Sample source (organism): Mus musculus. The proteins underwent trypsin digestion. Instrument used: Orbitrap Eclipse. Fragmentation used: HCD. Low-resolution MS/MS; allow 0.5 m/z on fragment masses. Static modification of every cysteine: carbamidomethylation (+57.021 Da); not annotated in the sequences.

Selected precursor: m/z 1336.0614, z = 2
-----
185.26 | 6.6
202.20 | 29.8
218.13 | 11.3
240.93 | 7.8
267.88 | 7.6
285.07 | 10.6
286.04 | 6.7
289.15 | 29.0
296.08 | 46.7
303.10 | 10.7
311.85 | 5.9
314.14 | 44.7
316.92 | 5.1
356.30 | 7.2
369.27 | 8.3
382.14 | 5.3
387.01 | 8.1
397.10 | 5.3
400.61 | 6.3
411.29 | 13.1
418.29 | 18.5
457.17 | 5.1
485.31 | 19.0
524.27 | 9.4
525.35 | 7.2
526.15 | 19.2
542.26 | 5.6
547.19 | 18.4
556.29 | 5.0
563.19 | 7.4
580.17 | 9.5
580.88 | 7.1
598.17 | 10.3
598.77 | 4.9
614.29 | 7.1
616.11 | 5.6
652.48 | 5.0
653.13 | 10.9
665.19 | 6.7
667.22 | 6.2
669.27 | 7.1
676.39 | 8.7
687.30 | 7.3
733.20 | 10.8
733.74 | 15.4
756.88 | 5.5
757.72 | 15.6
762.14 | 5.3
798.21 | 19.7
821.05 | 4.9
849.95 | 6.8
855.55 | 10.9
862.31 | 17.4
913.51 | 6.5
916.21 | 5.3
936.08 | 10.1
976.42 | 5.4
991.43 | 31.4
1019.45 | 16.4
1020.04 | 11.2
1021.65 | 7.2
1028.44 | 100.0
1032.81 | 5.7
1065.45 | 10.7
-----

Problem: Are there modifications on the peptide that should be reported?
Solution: No modifications to list.

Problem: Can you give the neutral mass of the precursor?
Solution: Neutral mass: 2670.108 Da; formula: (m/z − 1.00728) × 2.

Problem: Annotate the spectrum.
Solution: 202.20: b2, 218.13: y2, 285.07: b3-H2O, 289.15: y3, 303.10: b3, 382.14: b4-H2O, 418.29: y4, 547.19: y5, 598.17: b6-H2O, 616.11: b6, 676.39: y6, 733.20: y7, 757.72: y14 2+, 862.31: y8, 991.43: y9, 1019.45: y20-H2O 2+, 1028.44: y20 2+

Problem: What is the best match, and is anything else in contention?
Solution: NSTPSEPDSGQGPPAEEEEGEEEAAK - 99%

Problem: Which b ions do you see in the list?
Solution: b2, b3 and b6.

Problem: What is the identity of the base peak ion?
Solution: m/z 1028.44 = y20 2+; the last 20 residues (PDSGQGPPAEEEEGEEEAAK), charge 2+.

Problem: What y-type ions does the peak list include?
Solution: y2, y3, y4, y5, y6, y7, y8, y9, y14 and y20.